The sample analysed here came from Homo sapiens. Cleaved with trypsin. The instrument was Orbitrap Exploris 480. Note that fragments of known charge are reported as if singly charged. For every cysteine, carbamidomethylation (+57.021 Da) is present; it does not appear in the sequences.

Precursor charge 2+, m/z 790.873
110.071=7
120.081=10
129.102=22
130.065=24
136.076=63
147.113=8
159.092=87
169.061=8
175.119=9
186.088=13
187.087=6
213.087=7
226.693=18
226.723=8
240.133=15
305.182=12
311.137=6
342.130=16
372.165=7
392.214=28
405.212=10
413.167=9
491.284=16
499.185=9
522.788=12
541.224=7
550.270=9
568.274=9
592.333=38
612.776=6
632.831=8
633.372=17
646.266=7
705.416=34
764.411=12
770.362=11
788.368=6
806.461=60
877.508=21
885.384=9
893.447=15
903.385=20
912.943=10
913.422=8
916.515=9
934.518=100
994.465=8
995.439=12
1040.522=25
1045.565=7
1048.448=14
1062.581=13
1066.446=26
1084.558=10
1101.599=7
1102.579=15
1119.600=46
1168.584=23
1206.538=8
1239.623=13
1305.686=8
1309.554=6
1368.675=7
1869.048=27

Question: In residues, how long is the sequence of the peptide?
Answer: 13 residues in total.

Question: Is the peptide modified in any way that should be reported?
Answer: No, none to report.

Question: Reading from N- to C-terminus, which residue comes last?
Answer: Arginine, written R.

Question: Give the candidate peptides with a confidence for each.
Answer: DPEAQFEMPYVVR
Confidence: 0.99

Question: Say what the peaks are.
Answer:
ion	m/z
imm F	120.081
imm Y	136.076
y1+	175.119
b2+	213.087
b3+	342.130
b4+	413.167
b5+	541.224
y5+	633.372
y6+	764.411
y7+	893.447
y8+	1040.522
y9+	1168.584
y10+	1239.623
y11+	1368.675

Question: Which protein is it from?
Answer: Protein arginine N-methyltransferase 5 (PRMT5, O14744), residues 493 to 505.

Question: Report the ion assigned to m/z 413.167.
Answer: The peak at m/z 413.167 belongs to b4+, i.e. the first 4 residues (DPEA), charge 1+.